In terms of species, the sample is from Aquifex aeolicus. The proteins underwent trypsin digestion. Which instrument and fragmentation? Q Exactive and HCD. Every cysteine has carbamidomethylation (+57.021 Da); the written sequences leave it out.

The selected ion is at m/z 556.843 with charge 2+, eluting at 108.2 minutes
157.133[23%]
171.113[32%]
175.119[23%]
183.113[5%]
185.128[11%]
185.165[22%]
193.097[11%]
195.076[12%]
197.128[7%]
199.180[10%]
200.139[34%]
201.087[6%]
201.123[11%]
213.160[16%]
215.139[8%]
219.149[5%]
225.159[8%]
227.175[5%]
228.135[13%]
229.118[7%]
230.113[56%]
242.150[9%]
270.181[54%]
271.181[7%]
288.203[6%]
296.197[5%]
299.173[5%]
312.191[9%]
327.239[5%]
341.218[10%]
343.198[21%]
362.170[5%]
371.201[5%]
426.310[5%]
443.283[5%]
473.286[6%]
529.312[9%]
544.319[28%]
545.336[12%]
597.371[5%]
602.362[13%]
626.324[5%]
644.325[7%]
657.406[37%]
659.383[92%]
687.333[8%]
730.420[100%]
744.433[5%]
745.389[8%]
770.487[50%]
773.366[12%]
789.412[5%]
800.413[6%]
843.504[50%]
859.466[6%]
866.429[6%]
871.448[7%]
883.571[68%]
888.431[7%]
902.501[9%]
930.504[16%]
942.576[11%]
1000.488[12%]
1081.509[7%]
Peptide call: GIVLAGGGSLLR
Confidence in the match: confident
Also possible: none
PTMs: none
Formula: C49H89N15O14
Intensity explained: 38%
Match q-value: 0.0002
Source protein: Cell shape-determining protein MreB (mreB, O67013)
Protein positions: 286-297
Protein's organism: Aquifex aeolicus
Observed mass: 1111.671 Da
Order not shown by the fragments: G1-I2, G8-L10
Assigned peaks:
171.113 → b2
175.119 → y1
242.150 → int. LAG
270.181 → b3
288.203 → y2
299.173 → int. LAGG
341.218 → int. VLAG
545.336 → y5
602.362 → y6
659.383 → y7
730.420 → y8
843.504 → y9
942.576 → y10